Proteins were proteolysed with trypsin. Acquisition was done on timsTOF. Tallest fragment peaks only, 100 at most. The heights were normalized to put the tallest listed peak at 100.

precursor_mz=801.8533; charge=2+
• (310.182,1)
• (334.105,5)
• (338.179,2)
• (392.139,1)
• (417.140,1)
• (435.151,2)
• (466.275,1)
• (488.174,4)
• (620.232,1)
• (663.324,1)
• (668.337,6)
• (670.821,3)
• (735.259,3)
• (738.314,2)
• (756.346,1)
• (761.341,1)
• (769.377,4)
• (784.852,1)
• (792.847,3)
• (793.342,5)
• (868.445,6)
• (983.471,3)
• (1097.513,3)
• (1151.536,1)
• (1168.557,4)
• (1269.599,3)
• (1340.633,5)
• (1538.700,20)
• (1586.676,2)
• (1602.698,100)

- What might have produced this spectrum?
  M[Oxidation]DATANDVTSDRYK
Match confidence: high

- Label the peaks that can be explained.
  334.105 = b3; 417.140 = b4-18; 435.151 = b4; 466.275 = y3; 488.174 = b5-18; 620.232 = b6; 668.337 = y5; 670.821 = y12^2; 735.259 = b7; 769.377 = y6; 792.847 = p-18^2; 793.342 = p-17^2; 868.445 = y7; 983.471 = y8; 1097.513 = y9; 1151.536 = y10-17; 1168.557 = y10; 1269.599 = y11; 1340.633 = y12; 1602.698 = p